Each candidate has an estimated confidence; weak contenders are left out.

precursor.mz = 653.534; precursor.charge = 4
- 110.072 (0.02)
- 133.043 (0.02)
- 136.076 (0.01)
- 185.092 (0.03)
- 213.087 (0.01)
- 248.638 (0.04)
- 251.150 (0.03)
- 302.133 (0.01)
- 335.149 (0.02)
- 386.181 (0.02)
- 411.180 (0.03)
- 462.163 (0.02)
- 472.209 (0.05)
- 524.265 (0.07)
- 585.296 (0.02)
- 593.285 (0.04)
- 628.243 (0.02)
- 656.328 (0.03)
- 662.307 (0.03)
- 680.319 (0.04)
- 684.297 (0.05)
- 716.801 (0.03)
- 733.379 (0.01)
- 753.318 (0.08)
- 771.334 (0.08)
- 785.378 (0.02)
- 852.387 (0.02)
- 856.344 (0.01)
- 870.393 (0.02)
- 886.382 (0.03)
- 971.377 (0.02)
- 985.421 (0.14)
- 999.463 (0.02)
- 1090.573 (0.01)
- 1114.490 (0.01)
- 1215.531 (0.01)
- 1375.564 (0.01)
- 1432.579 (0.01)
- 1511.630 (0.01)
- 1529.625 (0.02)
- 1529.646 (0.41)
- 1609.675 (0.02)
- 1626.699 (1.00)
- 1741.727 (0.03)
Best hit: HLC(+57.02)IC(+57.02)SVDPPGC(+57.02)TDIDDALHC(+57.02)R (almost certain, 99%)
Theoretical neutral mass: 2610.1083 Da
Intensity explained: 90%
Cleavages seen: 19 of 21
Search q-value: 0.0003
Source protein: Exosome complex exonuclease RRP44 (DIS3, Q9Y2L1)
Precursor neutral mass: 2610.107 Da
Identified fragments: 1626.699 is y14, 1529.646 is y13, 985.421 is b8, 771.334 is b6, 753.318 is b6-H2O, 524.265 is b4, 684.297 is b5, 472.209 is y3, 411.180 is b3, 716.801 is y12++, 656.328 is y5, 886.382 is y7, 185.092 is DP-CO internal, 1741.727 is y15, 251.150 is b2, 1609.675 is y14-NH3, 133.043 is C(cam) immonium, 852.387 is b7-H2O, 628.243 is PPGC(+57.02)TD internal, 462.163 is C(+57.02)SVD internal, 585.296 is y4, 335.149 is y2, 870.393 is b7, 999.463 is y8, 110.072 is H immonium, 386.181 is y6++, 1215.531 is y10, 1432.579 is y12, 1375.564 is y11, 213.087 is DP internal, 302.133 is SVD internal, 1511.630 is y13-H2O, 1114.490 is y9

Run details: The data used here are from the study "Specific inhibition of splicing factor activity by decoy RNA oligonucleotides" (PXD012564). This sample is of Homo sapiens origin. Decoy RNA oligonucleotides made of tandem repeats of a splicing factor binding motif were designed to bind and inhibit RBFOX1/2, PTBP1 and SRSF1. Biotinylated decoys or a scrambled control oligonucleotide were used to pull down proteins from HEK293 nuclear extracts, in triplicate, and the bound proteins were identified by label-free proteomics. Sample conditions: strain: HEK293; material: nuclear extract; extract: biotinylated RNA oligonucleotide pull-down. Proteins were cut into peptides with trypsin. Instrument | Q Exactive. Peaks come from MaxQuant's processed lists, in which most multiply charged fragments are given as 1+.